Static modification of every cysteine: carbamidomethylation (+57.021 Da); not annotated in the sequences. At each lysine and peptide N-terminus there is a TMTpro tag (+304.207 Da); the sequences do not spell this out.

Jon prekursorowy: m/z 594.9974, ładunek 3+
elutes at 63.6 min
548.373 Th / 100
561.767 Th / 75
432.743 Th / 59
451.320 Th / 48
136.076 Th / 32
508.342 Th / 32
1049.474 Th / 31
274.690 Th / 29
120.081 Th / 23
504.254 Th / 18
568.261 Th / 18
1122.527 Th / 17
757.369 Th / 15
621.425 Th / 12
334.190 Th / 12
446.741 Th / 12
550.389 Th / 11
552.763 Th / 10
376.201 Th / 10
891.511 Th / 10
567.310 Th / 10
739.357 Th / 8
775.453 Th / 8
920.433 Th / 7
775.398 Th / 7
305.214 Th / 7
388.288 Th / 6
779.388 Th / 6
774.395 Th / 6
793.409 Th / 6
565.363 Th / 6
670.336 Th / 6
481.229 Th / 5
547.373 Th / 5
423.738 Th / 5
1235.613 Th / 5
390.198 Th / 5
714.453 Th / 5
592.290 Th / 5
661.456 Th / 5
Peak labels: y1+ +K 451.32, y2+ +G 508.34, y3+ +L 621.43, b3+ +SYD 670.34, b4+ +S 757.37, b5+ +Y 920.43, b6+ +E 1049.47, b4-H2O+ 739.36, imm Y 136.08, tag ion 305.21
Candidate: SYDSYEILGK (prob. 99%)
Molecular formula: C69[13C]14H129N13[15N]4O25; Monoisotopic mass: 1781.9697 Da; Mass error: +0.4 ppm; Bonds covered: 7 of 9; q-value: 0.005; From protein: Small subunit processome component 20 homolog (Utp20, Q5XG71); Location: 1961-1970; Species: Mus musculus; Measured neutral mass: 1781.970 Da; Order not shown by the fragments: S1-D3

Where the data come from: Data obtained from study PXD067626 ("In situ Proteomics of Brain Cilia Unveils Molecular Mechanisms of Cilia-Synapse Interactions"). The sample material stems from Mus musculus. The sample: extract: streptavidin-enriched biotinylated proteins; fraction: fraction 5. Proteolysis was carried out with trypsin. Fragmentation = HCD.